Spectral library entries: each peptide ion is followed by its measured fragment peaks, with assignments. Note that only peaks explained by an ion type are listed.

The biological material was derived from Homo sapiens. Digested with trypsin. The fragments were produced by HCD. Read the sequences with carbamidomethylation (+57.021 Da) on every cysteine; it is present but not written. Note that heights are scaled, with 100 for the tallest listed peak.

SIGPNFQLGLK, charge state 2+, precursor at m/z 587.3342
#1 120.081	13 immonium F
#2 129.103	16 y1-H2O
#3 130.087	7 y1-NH3
#4 147.113	17 y1
#5 173.129	100 a2
#6 201.124	17 b2
#7 269.126	9 internal GPN
#8 317.219	16 y3
#9 430.305	13 y4
#10 450.255	5 y8-NH3++
#11 458.767	16 y8++
#12 478.764	5 y9-NH3++
#13 558.365	6 y5
#14 705.435	17 y6
#15 802.450	5 y7-NH3
#16 819.475	24 y7
#17 916.527	10 y8
#18 973.548	40 y9
Chance of being right: 99%

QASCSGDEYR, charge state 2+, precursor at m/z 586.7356
#1 101.072	13 a1
#2 112.088	7 immonium R-NH3
#3 133.044	26 immonium C(cam)
#4 136.076	16 immonium Y
#5 158.093	14 y1-NH3
#6 172.108	27 a2
#7 175.119	48 y1
#8 182.093	35 b2-H2O
#9 183.077	21 b2-NH3
#10 200.104	17 b2
#11 220.076	8 internal SC-CO
#12 248.070	11 internal SC
#13 269.125	20 b3-H2O
#14 270.110	19 b3-NH3
#15 287.137	12 b3
#16 338.183	46 y2
#17 467.226	36 y3
#18 577.731	66 p-H2O++
#19 582.253	13 y4
#20 639.275	63 y5
#21 708.300	7 y6-H2O
#22 726.307	100 y6
#23 886.337	32 y7
#24 973.372	93 y8
#25 1044.410	21 y9
Chance of being right: 99%

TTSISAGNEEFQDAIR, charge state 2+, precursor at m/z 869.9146
#1 101.072	36 immonium Q
#2 175.120	60 y1
#3 185.092	18 b2-H2O
#4 203.104	20 b2
#5 272.125	63 b3-H2O
#6 561.287	18 b6
#7 749.393	24 y6
#8 878.437	23 y7
#9 1121.520	24 y9
#10 1178.546	100 y10
#11 1249.570	70 y11
#12 1336.631	81 y12
#13 1536.724	23 y14
Chance of being right: 99%

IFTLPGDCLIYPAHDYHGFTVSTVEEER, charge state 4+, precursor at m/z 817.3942
#1 110.072	14 immonium H
#2 120.081	63 immonium F
#3 136.076	18 immonium Y
#4 175.119	11 y1
#5 231.114	9 internal FT-H2O
#6 233.166	67 a2
#7 249.124	9 internal FT
#8 261.161	51 b2
#9 270.110	18 internal PGD
#10 304.163	16 y2
#11 344.198	50 b3-H2O
#12 362.208	40 b3
#13 430.141	20 internal PGDC
#14 457.282	10 b4-H2O
#15 543.224	27 internal PGDCL
#16 562.249	11 y4
#17 584.250	8 internal PAHDY
#18 656.309	27 internal PGDCLI
#19 695.834	10 y12++
#20 762.372	11 y6
#21 777.371	8 y13++
#22 849.398	39 y7
#23 903.413	18 y15++
#24 904.433	8 b8
#25 931.433	67 y24+++
#26 948.466	14 y8
#27 987.456	100 y17++
#28 1049.512	22 y9
#29 1068.989	67 y18++
#30 1125.538	24 y19++
#31 1196.582	14 y10
#32 1253.607	39 y11
#33 1262.086	8 y21++
#34 1390.674	15 y12
#35 1396.642	14 y24++
#36 1553.732	13 y13
Chance of being right: 99%

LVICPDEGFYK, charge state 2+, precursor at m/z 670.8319
#1 102.056	7 immonium E
#2 120.081	24 immonium F
#3 129.103	15 y1-H2O
#4 130.087	8 y1-NH3
#5 133.044	12 immonium C(cam)
#6 136.076	26 immonium Y
#7 147.113	15 y1
#8 185.165	100 a2
#9 213.160	71 b2
#10 246.128	11 internal IC-CO
#11 274.125	17 internal IC
#12 310.178	10 y2
#13 326.245	6 b3
#14 399.152	6 internal PDEG
#15 457.245	8 y3
#16 508.215	8 y8++
#17 514.269	16 y4
#18 546.221	9 internal PDEGF
#19 643.309	21 y5
#20 709.289	7 internal PDEGFY
#21 758.345	8 y6
#22 855.390	90 y7
#23 1015.423	32 y8
#24 1128.507	29 y9
Chance of being right: 99%